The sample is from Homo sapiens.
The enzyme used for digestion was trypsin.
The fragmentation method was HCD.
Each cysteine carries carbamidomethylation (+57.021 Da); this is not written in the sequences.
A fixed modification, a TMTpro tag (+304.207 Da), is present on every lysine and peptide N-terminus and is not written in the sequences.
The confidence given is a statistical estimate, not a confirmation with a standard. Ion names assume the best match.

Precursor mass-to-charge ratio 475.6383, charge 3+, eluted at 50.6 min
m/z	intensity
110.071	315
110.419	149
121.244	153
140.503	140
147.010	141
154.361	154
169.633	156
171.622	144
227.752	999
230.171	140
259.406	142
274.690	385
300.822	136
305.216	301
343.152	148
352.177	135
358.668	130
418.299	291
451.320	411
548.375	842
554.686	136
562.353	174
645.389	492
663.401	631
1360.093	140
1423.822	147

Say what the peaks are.
- y1 +K, 451.320
- y2 +P, 548.375
- y2++, 274.690
- b1 +L, 418.299
- b3 +GS, 562.353
- b4 +T, 663.401
- b4-H2O, 645.389
- intact tag, 305.216

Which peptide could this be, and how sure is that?
LGSTLTPK [confident]

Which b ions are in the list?
b1, b3 and b4.

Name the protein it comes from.
Transforming acidic coiled-coil-containing protein 1 (TACC1, O75410), residues 345 to 352.

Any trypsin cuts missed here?
No missed sites.

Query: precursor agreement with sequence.
Calculated m/z 475.6371 implies an error of +2.5 ppm.